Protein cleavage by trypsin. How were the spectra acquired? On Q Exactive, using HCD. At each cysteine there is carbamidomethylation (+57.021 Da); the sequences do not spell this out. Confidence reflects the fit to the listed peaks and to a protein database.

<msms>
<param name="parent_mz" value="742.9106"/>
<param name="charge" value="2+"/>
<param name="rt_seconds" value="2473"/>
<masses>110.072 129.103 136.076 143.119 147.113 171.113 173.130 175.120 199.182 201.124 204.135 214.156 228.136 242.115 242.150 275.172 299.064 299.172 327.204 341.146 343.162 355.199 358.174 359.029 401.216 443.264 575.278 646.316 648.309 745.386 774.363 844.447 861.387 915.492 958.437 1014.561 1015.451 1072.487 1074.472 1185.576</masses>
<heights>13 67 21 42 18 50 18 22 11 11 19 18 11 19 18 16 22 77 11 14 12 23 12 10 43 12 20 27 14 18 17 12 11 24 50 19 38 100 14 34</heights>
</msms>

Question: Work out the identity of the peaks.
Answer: {"129.103": "y1-H2O", "147.113": "y1", "204.135": "y2", "275.172": "y3", "341.146": "b3-NH3", "358.174": "b3", "575.278": "y6", "646.316": "y7", "745.386": "y8", "844.447": "y9", "915.492": "y10", "1014.561": "y11"}

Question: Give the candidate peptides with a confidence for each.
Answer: KNDIVAVVAGNEAGK
Assignment confidence: secure, 99%
Alternatives: none close
Likely also present: AVQLGGPSGGCVPER, charge 2, m/z 742.37; its peaks: b2 171.113, y1 175.120, b3 299.172, y3 401.216, y7 774.363, y8 861.387, y11 1072.487, y12 1185.576